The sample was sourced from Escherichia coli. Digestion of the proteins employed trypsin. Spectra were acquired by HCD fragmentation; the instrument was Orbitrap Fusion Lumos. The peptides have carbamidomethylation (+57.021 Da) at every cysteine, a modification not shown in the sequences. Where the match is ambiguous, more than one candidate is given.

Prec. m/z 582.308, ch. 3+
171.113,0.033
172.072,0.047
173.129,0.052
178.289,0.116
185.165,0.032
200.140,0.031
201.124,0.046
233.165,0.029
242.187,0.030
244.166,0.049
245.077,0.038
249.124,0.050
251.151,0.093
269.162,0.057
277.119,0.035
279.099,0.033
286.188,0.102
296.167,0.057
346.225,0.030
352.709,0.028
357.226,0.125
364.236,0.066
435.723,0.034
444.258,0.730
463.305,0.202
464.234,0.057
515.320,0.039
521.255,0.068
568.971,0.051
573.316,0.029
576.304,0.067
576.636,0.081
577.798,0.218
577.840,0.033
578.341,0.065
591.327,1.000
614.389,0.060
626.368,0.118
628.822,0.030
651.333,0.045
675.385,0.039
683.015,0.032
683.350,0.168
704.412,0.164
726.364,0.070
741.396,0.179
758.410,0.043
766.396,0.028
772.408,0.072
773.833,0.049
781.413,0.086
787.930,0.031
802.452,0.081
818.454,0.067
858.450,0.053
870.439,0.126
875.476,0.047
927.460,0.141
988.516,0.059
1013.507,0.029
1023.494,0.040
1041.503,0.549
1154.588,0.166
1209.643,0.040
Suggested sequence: HLIVYDEGNLFSAPR[Methyl]
ID confidence: 0.90
Modifications: methylation on R15
Molecular formula: C80H121N21O23
Theoretical neutral mass: 1743.8944 Da
Protein: 3-mercaptopyruvate sulfurtransferase (sseA, P58388)
Organism: Escherichia coli
Annotated peaks: [(172.07, "int(GN)"), (245.08, "int(DE)"), (251.15, "b_2"), (269.16, "y_2-NH3"), (279.10, "int(YD)"), (286.19, "y_2"), (296.17, "y_5++"), (346.23, "b_3-H2O"), (352.71, "y_6++"), (357.23, "y_3"), (364.24, "b_3"), (435.72, "b_7++"), (444.26, "y_4"), (463.31, "b_4"), (464.23, "b_8++"), (521.26, "b_9++"), (573.32, "y_5-H2O"), (576.30, "p-H2O+++"), (576.64, "p-NH3+++"), (577.80, "b_10++"), (591.33, "y_5"), (626.37, "b_5"), (651.33, "b_11++"), (704.41, "y_6"), (741.40, "b_6"), (818.45, "y_7"), (858.45, "y_8-NH3"), (870.44, "b_7"), (875.48, "y_8"), (927.46, "b_8"), (1013.51, "a_9"), (1023.49, "b_9-H2O"), (1041.50, "b_9"), (1154.59, "b_10")]